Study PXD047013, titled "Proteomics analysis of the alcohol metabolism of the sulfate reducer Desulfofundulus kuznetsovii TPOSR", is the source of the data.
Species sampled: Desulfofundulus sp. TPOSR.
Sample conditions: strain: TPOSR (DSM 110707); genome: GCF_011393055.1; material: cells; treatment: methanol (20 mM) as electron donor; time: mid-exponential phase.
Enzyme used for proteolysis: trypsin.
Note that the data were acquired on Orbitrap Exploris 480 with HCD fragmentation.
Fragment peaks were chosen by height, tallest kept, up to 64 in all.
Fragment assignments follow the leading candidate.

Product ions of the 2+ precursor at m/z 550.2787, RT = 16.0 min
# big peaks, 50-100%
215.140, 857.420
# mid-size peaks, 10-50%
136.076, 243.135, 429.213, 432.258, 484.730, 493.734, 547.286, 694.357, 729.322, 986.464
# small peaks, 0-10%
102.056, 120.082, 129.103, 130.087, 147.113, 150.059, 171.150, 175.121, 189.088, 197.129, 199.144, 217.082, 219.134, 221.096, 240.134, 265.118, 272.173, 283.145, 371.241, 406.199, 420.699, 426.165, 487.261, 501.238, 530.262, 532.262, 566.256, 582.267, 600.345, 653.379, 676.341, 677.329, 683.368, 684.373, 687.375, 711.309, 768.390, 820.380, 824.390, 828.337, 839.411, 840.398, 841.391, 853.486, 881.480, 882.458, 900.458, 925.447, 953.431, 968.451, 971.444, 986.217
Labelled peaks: 102.06 -> Imm-E, 120.08 -> Imm-F, 129.10 -> y1-H2O, 130.09 -> y1-NH3, 136.08 -> Imm-Y, 147.11 -> y1, 215.14 -> a2, 243.14 -> b2, 406.20 -> b3, 420.70 -> y6-NH3++, 426.17 -> internal-YFD, 429.21 -> y6++, 432.26 -> y3, 484.73 -> y7-H2O++, 493.73 -> y7++, 530.26 -> y4-NH3, 547.29 -> y4, 582.27 -> internal-YFDR, 676.34 -> y5-H2O, 677.33 -> y5-NH3, 694.36 -> y5, 824.39 -> b6, 839.41 -> y6-H2O, 840.40 -> y6-NH3, 857.42 -> y6, 925.45 -> a7, 953.43 -> b7, 968.45 -> y7-H2O, 986.46 -> y7
Ranking:
- LEYFDREK | confident, 99%
Chemical formula: C50H74N12O16
Calculated mass: 1098.5346 Da
Mass error: +7.5 ppm
Cleavage: one end was not made by the enzyme